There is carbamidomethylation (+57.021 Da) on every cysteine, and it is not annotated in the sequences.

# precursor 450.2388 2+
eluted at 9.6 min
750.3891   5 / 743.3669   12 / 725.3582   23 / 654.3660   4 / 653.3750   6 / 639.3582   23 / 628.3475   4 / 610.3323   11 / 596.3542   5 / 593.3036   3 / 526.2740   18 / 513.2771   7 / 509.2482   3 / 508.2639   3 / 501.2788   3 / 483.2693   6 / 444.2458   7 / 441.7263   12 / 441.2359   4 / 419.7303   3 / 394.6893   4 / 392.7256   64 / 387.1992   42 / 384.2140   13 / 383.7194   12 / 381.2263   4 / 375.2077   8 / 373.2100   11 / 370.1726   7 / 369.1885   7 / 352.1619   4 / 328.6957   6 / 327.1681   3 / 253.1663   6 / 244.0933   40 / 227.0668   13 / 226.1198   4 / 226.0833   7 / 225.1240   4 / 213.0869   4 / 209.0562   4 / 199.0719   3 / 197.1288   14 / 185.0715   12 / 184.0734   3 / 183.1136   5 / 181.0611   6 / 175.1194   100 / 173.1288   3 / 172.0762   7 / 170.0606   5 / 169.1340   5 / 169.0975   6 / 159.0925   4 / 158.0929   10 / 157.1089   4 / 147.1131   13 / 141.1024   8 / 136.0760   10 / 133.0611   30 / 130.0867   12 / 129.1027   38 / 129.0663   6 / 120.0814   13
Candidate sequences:
  QDIRPDR	0.70
Observed mass: 898.463 Da
Ions assigned:
750.3891   5 (n/a) / 743.3669   12 (n/a) / 725.3582   23 (b6) / 654.3660   4 (n/a) / 653.3750   6 (n/a) / 639.3582   23 (y5-NH3) / 628.3475   4 (n/a) / 610.3323   11 (b5) / 596.3542   5 (n/a) / 593.3036   3 (b5-NH3) / 526.2740   18 (y4-NH3) / 513.2771   7 (b4) / 509.2482   3 (n/a) / 508.2639   3 (n/a) / 501.2788   3 (n/a) / 483.2693   6 (n/a) / 444.2458   7 (n/a) / 441.7263   12 (p-NH3(2+)) / 441.2359   4 (p-H2O(2+)) / 419.7303   3 (n/a) / 394.6893   4 (n/a) / 392.7256   64 (n/a) / 387.1992   42 (y3) / 384.2140   13 (n/a) / 383.7194   12 (n/a) / 381.2263   4 (n/a) / 375.2077   8 (n/a) / 373.2100   11 (n/a) / 370.1726   7 (y3-NH3) / 369.1885   7 (y3-H2O) / 352.1619   4 (n/a) / 328.6957   6 (y5(2+)) / 327.1681   3 (n/a) / 253.1663   6 (n/a) / 244.0933   40 (b2) / 227.0668   13 (b2-NH3) / 226.1198   4 (n/a) / 226.0833   7 (b2-H2O) / 225.1240   4 (n/a) / 213.0869   4 (internal PD) / 209.0562   4 (n/a) / 199.0719   3 (n/a) / 197.1288   14 (n/a) / 185.0715   12 (n/a) / 184.0734   3 (n/a) / 183.1136   5 (n/a) / 181.0611   6 (n/a) / 175.1194   100 (y1) / 173.1288   3 (n/a) / 172.0762   7 (n/a) / 170.0606   5 (n/a) / 169.1340   5 (n/a) / 169.0975   6 (n/a) / 159.0925   4 (n/a) / 158.0929   10 (y1-NH3) / 157.1089   4 (y1-H2O) / 147.1131   13 (n/a) / 141.1024   8 (n/a) / 136.0760   10 (n/a) / 133.0611   30 (n/a) / 130.0867   12 (n/a) / 129.1027   38 (n/a) / 129.0663   6 (n/a) / 120.0814   13 (n/a)

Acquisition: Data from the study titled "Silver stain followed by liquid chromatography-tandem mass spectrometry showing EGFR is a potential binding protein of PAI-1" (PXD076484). The sample was taken from Homo sapiens. Recorded for this sample: strain: Panc-1; material: pancreatic ductal adenocarcinoma cells; treatment: pull-down with bait Flag-PAI-1; extract: anti-Flag immunoprecipitate. Proteins were cut into peptides with trypsin. Acquisition: HCD on Q Exactive Plus.